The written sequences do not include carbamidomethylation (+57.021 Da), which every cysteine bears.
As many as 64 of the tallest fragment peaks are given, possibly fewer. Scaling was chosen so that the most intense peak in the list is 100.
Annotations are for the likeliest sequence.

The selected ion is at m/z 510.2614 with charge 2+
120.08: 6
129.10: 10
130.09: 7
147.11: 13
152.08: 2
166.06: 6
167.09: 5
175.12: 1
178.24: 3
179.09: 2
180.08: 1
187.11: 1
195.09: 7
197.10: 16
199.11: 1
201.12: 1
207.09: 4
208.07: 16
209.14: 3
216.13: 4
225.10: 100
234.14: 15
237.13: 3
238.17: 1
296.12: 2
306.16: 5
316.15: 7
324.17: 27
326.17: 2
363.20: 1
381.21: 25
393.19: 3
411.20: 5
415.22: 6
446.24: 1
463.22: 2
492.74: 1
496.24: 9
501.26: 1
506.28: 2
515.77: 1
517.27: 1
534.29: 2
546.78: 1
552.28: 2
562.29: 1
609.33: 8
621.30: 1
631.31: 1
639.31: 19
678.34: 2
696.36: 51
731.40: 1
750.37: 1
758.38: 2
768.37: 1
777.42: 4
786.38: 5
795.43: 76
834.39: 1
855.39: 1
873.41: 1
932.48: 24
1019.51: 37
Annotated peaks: 147.11 y1 +K, 234.14 y2 +S, 381.21 y3 +F, 496.24 y4 +D, 609.33 y5 +L, 696.36 y6 +S, 795.43 y7 +V, 932.48 y8 +H, 225.10 b2 +SH, 324.17 b3 +V, 411.20 b4 +S, 639.31 b6 +LD, 786.38 b7 +F, 873.41 b8 +S, 129.10 y1-H2O, 130.09 y1-NH3, 216.13 y2-H2O, 678.34 y6-H2O, 777.42 y7-H2O, 207.09 b2-H2O, 306.16 b3-H2O, 393.19 b4-H2O, 621.30 b6-H2O, 768.37 b7-H2O, 855.39 b8-H2O, 197.10 a2, 758.38 a7, 501.26 prec-H2O++, 1019.51 prec, 187.11 internal-VS, 201.12 internal-SL, 209.14 internal-HV-CO, 237.13 internal-HV, 316.15 internal-SLD, 415.22 internal-VSLD, 463.22 internal-SLDF, 120.08 imm F
Top candidate: SHVSLDFSK (confidence 99%)
Modifications: none; Calculated monoisotopic mass: 1018.5084 Da; Mass error: -0.1 ppm; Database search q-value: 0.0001; From protein: Nodal modulator 3 (LOC113501382, A0A7E5WC73); Residues: 37-45

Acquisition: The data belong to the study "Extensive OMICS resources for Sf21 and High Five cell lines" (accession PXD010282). Species in the dataset: Spodoptera frugiperda and Trichoplusia ni. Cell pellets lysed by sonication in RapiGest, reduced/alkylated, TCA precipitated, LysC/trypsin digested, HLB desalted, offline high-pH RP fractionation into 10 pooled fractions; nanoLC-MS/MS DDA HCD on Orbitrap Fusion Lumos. Sample conditions: strain: High Five; material: cells; extract: tryptic peptides, high pH reversed-phase prefractionated; method: MaxQuant Andromeda peak list, HCD FTMS. For digestion, trypsin was used. These are deconvoluted peaks, so an ion of higher charge, the precursor included, can appear at its 1+ m/z.